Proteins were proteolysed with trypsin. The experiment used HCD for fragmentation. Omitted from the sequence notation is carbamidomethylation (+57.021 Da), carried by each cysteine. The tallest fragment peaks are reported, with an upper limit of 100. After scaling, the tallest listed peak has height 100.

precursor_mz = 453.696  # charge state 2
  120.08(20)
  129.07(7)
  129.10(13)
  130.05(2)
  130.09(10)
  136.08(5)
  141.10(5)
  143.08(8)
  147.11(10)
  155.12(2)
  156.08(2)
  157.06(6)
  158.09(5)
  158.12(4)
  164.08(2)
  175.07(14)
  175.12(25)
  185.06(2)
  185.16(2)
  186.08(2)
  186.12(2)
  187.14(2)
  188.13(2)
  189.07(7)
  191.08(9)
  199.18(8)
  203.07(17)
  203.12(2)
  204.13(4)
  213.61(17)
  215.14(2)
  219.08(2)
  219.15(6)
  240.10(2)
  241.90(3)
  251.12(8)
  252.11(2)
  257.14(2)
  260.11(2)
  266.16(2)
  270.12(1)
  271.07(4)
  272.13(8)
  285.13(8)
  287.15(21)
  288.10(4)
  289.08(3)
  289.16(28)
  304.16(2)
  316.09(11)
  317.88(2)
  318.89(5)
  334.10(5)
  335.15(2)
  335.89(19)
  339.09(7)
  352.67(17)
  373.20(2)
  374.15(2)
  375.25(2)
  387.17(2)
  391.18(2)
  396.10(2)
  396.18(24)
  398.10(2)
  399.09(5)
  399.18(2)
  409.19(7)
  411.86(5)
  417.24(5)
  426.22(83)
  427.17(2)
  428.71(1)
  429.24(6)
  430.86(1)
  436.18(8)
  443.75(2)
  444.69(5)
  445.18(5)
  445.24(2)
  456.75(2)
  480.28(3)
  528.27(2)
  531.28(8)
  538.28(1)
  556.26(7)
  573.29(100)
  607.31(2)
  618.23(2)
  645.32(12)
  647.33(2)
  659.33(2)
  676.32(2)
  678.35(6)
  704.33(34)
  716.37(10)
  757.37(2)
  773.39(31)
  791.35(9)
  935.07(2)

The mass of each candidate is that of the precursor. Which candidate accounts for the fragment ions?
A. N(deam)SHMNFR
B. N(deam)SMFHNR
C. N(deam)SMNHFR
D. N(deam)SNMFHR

Option B, N(deam)SMFHNR. Looking at matched b and y ions, we get 6 for A, 11 for B, 9 for C and 6 for D.

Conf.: almost certain, 99%
Assigned peaks: {"y(1)": 175.12, "y(2)": 289.16, "y(3)": 426.22, "y(4)": 573.29, "y(4) 2+": 287.15, "y(5)": 704.33, "y(5) 2+": 352.67, "y(6) 2+": 396.18, "b(2)": 203.07, "b(3)": 334.10, "b(5)": 618.23, "y(1)-NH3": 158.09, "y(2)-NH3": 272.13, "y(3)-NH3": 409.19, "y(4)-NH3": 556.26, "y(6)-H2O 2+": 387.17, "b(2)-H2O": 185.06, "b(3)-H2O": 316.09, "a(2)": 175.07, "precursor-H2O 2+": 444.69, "precursor-NH3 2+": 445.18, "SM-CO internal": 191.08, "SM internal": 219.08, "HN internal": 252.11, "FH-CO internal": 257.14, "FH internal": 285.13, "FHN internal": 399.18, "immonium F": 120.08}